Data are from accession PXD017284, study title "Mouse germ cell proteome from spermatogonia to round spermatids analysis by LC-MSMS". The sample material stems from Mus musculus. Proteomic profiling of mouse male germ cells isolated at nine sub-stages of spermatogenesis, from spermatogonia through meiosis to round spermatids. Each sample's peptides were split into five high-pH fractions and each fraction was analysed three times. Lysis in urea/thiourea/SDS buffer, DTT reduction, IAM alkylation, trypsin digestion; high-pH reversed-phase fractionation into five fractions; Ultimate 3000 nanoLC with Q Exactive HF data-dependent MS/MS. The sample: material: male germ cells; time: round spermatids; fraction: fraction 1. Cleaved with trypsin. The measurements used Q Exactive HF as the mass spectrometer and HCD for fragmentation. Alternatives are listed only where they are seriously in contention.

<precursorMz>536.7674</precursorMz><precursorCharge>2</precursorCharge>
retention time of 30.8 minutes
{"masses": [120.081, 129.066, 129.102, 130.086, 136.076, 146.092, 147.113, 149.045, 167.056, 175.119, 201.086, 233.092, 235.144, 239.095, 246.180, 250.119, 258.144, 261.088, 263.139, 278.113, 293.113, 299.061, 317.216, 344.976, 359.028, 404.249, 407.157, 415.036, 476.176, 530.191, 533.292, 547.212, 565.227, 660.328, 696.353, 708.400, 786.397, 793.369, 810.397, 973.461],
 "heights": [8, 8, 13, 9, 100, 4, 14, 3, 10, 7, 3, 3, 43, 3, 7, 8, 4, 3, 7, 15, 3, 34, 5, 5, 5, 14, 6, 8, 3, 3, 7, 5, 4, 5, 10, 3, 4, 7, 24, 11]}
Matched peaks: 147.113 y1 +K, 246.180 y2 +V, 317.216 y3 +A, 404.249 y4 +S, 533.292 y5 +E, 696.353 y6 +Y, 810.397 y7 +N, 973.461 y8 +Y, 263.139 b2 +VY, 129.102 y1-H2O, 130.086 y1-NH3, 258.144 y5-H2O++, 793.369 y7-NH3, 235.144 a2, 250.119 internal YN-CO, 278.113 internal YN, 293.113 internal YE, 407.157 internal NYE, 136.076 Y immonium
ID: VYNYESAVK (confidence 99%)
Modified residues: none
Formula: C49H73N11O16
Monoisotopic mass: 1071.5237 Da
Precursor mass error: -3.2 ppm
Bonds covered: 8 of 8
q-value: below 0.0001
Organism: Mus musculus